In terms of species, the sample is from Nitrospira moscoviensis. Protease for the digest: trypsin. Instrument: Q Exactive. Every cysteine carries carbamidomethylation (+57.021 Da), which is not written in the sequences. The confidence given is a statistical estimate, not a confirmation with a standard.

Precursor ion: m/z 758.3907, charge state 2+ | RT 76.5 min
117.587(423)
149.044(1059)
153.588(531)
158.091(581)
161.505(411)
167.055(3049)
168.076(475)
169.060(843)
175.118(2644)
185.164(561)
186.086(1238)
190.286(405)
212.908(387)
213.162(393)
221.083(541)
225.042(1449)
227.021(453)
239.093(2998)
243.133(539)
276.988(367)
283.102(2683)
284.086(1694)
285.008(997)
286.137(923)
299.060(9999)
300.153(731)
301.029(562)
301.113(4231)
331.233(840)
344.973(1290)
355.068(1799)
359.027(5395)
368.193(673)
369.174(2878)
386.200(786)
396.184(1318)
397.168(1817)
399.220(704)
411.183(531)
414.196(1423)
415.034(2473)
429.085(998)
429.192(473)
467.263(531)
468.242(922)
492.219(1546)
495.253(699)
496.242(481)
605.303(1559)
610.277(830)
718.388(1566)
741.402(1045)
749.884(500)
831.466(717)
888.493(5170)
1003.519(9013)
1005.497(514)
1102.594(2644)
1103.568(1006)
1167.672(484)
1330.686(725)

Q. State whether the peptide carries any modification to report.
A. Yes; deamidation on N6.

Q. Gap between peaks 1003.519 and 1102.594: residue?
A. Difference 99.075, in line with valine (V) (residue mass 99.068).

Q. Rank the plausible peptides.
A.
* QGDLVN[Deamidated]GIILGMER (secure)

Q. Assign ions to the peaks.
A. 175.118 is y(1) | 492.219 is y(4) | 605.303 is y(5) | 718.388 is y(6) | 831.466 is y(7) | 888.493 is y(8) | 1003.519 is y(9) | 1102.594 is y(10) | 1330.686 is y(12) | 186.086 is b(2) | 301.113 is b(3) | 414.196 is b(4) | 168.076 is b(2)-H2O | 169.060 is b(2)-NH3 | 283.102 is b(3)-H2O | 284.086 is b(3)-NH3 | 396.184 is b(4)-H2O | 397.168 is b(4)-NH3 | 495.253 is b(5)-H2O | 496.242 is b(5)-NH3 | 610.277 is b(6)-H2O | 158.091 is a(2) | 386.200 is a(4) | 749.884 is precursor-NH3 2+ | 286.137 is int(GDL) | 399.220 is int(N[Deamidated]GII)

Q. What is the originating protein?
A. Transcription termination/antitermination protein NusA (nusA, A0A0K2GIS2), residues 134 to 147.

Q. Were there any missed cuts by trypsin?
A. None present.

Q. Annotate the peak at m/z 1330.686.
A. m/z 1330.686: y(12), the last 12 residues (DLVNGIILGMER), charge 1+.

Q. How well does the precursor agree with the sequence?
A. Referenced to the computed m/z of 758.3954, the error is -6.2 ppm.